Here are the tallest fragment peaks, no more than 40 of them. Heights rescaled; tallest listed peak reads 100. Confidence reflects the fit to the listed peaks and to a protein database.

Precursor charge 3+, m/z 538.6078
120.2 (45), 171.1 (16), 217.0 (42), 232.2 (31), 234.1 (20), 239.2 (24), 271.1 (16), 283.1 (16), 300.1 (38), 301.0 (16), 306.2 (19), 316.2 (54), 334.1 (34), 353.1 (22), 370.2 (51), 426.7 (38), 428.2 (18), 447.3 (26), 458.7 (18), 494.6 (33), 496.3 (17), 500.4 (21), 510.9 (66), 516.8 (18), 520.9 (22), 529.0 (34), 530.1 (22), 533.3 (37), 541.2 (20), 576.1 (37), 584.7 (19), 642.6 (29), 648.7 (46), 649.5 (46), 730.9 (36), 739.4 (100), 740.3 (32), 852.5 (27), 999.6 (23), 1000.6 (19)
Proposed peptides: {"TDVLWFLPTHGDGR": 0.99}
Modified residues: none
Mass error: +1.1 ppm
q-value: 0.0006
Organism: Methylorubrum extorquens
Order taken from the database: T1-D2, L4-W5, P8-T9, H10-D12, G13-R14
Peak identities:
739.4,y7
316.2,b3
370.2,y7^2
120.2,imm(F)
217.0,b2
426.7,y8^2
334.1,y9^3
740.3,y7 13C
232.2,y2
852.5,y8
999.6,y9
500.4,y9^2
541.2,y5
1000.6,y9 13C

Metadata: Species sampled: Methylorubrum extorquens PA1. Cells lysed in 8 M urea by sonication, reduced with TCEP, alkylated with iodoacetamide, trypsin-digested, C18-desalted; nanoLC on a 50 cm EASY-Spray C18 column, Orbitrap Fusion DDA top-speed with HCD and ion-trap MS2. Sample details: strain: PA1; material: bacterial cells; setting: in planta (Arabidopsis thaliana phyllosphere). Enzyme: trypsin. Data were collected with HCD fragmentation on Orbitrap Fusion. Low-resolution MS/MS; allow 0.5 m/z on fragment masses.